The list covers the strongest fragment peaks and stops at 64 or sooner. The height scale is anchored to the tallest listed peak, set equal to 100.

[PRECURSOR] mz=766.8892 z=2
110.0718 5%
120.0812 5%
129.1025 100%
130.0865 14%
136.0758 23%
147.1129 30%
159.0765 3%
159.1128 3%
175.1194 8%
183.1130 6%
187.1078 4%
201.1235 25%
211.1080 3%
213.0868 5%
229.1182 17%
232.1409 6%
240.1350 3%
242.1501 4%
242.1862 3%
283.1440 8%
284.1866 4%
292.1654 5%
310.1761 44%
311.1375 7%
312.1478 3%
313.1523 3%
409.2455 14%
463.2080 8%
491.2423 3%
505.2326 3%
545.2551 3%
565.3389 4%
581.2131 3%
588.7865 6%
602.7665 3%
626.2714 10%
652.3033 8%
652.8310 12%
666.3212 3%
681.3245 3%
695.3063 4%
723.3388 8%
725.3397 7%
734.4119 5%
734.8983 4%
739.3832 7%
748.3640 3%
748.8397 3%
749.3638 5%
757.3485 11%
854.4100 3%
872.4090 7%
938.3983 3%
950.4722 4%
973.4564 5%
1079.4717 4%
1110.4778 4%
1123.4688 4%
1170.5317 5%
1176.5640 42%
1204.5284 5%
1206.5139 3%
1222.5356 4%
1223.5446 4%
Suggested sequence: DLKPENIAFSGEGR (99%)
Molecular formula: C66H105N19O23; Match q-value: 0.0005; Source protein: Serine/threonine-protein kinase CTR1 (Esi_0280_0012, D7FUV9); Organism: Ectocarpus siliculosus; Precursor neutral mass: 1531.764 Da
Fragment assignments: 120.0812 is imm(F), 175.1194 is y1, 201.1235 is a2, 211.1080 is b2-H2O, 229.1182 is b2, 232.1409 is y2, 505.2326 is y5, 588.7865 is y11++, 652.3033 is y6, 652.8310 is y12++, 723.3388 is y7, 950.4722 is y9, 1176.5640 is y11

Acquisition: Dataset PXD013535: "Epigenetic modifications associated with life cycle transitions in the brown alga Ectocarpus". Source species: Ectocarpus siliculosus. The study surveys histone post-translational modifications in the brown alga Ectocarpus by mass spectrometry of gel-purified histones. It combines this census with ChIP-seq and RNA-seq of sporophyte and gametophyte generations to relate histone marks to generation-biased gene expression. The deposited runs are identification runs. Conditions of this sample: strain: Ec32; material: histones from isolated nuclei; extract: acid-extracted histones, SDS-PAGE gel band, protease digest. Digestion enzyme: trypsin. MS2 spectra: HCD, acquired on Q Exactive HF-X.